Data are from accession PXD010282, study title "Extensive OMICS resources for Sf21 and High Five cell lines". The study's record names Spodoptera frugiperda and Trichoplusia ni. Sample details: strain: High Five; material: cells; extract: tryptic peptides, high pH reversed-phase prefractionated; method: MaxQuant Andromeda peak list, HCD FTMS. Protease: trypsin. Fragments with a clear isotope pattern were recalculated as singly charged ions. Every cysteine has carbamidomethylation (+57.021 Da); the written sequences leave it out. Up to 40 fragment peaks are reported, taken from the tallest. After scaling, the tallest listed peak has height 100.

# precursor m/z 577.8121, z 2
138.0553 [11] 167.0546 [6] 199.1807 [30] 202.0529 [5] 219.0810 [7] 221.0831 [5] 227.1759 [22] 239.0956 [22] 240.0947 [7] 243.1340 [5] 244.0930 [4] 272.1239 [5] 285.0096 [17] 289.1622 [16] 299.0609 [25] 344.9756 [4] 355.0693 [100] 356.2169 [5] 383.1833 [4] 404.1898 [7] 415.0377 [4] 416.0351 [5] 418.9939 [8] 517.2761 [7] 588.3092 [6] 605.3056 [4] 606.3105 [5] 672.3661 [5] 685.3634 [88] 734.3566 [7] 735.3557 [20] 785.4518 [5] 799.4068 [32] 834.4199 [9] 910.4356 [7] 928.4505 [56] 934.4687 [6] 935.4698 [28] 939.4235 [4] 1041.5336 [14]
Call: ILENPALDNR (99%)
Mods: none
Theoretical neutral mass: 1153.6091 Da
Cleavages seen: 8 of 9
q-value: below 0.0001
From protein: Ecdysone 20-monooxygenase-like (LOC113499203, A0A7E5W578)
Position in protein: 313-322
Taxon: Trichoplusia ni
Neutral mass: 1153.610 Da
Ions assigned:
138.0553 [11][?] 167.0546 [6][?] 199.1807 [30][a2+] 202.0529 [5][?] 219.0810 [7][?] 221.0831 [5][?] 227.1759 [22][b2+] 239.0956 [22][?] 240.0947 [7][?] 243.1340 [5][LE internal] 244.0930 [4][EN internal] 272.1239 [5][?] 285.0096 [17][?] 289.1622 [16][y2+] 299.0609 [25][?] 344.9756 [4][?] 355.0693 [100][?] 356.2169 [5][b3+] 383.1833 [4][?] 404.1898 [7][y3+] 415.0377 [4][?] 416.0351 [5][?] 418.9939 [8][?] 517.2761 [7][y4+] 588.3092 [6][y5+] 605.3056 [4][?] 606.3105 [5][?] 672.3661 [5][?] 685.3634 [88][y6+] 734.3566 [7][?] 735.3557 [20][?] 785.4518 [5][?] 799.4068 [32][y7+] 834.4199 [9][?] 910.4356 [7][y8-H2O+] 928.4505 [56][y8+] 934.4687 [6][?] 935.4698 [28][?] 939.4235 [4][?] 1041.5336 [14][y9+]